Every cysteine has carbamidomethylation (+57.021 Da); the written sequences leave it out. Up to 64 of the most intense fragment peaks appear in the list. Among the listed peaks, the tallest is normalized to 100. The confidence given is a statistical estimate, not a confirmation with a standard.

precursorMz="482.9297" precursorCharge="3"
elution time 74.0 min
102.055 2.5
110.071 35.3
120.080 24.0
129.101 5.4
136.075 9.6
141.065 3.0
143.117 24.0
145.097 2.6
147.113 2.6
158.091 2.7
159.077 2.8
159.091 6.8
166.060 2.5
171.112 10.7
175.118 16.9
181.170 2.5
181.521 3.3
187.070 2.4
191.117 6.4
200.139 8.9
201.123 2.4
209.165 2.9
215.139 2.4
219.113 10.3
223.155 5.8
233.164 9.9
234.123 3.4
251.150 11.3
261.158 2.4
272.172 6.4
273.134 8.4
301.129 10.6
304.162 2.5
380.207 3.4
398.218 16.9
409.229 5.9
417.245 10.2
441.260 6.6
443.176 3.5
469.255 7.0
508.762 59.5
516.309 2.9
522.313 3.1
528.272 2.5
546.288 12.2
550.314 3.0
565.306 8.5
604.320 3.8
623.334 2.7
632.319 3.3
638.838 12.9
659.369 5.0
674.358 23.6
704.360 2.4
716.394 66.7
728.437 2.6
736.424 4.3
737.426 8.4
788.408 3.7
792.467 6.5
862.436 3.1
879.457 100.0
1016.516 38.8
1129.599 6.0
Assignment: VAFLHYGIELER (very strong)
Chemical formula: C68H103N17O18 | Monoisotopic mass: 1445.7667 Da | Mass error: +0.4 ppm | Intensity explained: 83% | Backbone bonds with an ion: 11 of 11 | Species: Toxoplasma gondii | Observed mass: 1445.767 Da
Fragment ions:
102.06  imm E
110.07  imm H
120.08  imm F
136.08  imm Y
143.12  a2
158.09  y1-NH3
171.11  b2
175.12  y1
191.12  internal-AF-CO
219.11  internal-AF
223.16  internal-LH-CO
233.16  internal-FL-CO
251.15  internal-LH
261.16  internal-FL
273.13  internal-HY-CO
301.13  internal-HY
304.16  y2
398.22  internal-FLH
417.25  y3
469.26  internal-AFLH
508.76  y8++
528.27  y4-H2O
546.29  y4
550.31  b5-H2O
565.31  y9++
638.84  y10++
659.37  y5
674.36  y11++
716.39  y6
788.41  b7
862.44  y7-NH3
879.46  y7
1016.52  y8
1129.60  y9

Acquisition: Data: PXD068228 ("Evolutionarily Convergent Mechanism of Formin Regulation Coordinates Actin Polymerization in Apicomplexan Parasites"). Sampled organism(s): Toxoplasma gondii ME49. Conditions of this sample: strain: ME49; extract: in-gel tryptic digest. Digestion of the proteins employed trypsin. The mass spectrometer was Orbitrap Eclipse.